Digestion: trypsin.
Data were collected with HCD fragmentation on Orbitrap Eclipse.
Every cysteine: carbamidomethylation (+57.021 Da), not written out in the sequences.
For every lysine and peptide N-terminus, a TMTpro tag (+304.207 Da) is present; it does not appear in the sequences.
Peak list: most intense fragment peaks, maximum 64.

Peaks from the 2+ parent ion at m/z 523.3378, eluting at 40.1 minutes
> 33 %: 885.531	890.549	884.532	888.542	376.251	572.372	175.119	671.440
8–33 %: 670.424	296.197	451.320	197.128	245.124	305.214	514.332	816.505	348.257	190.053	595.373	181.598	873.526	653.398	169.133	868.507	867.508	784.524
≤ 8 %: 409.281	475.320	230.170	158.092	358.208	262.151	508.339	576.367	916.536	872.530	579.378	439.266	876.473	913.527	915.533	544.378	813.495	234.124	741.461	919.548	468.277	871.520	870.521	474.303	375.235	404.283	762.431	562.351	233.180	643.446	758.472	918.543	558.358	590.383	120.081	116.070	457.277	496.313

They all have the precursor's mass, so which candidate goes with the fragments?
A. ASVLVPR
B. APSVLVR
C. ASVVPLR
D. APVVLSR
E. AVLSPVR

D

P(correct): 0.95
Peak labels:
175.119 → y1
262.151 → y2
375.235 → y3
474.303 → y4
670.424 → y6
376.251 → b1
572.372 → b3
671.440 → b4
784.524 → b5
158.092 → y1-NH3
245.124 → y2-NH3
358.208 → y3-NH3
457.277 → y4-NH3
653.398 → y6-NH3
348.257 → a1
544.378 → a3
643.446 → a4
514.332 → parent-H2O²⁺
296.197 → internal-PVV
409.281 → internal-PVVL
496.313 → internal-PVVLS
305.214 → intact tag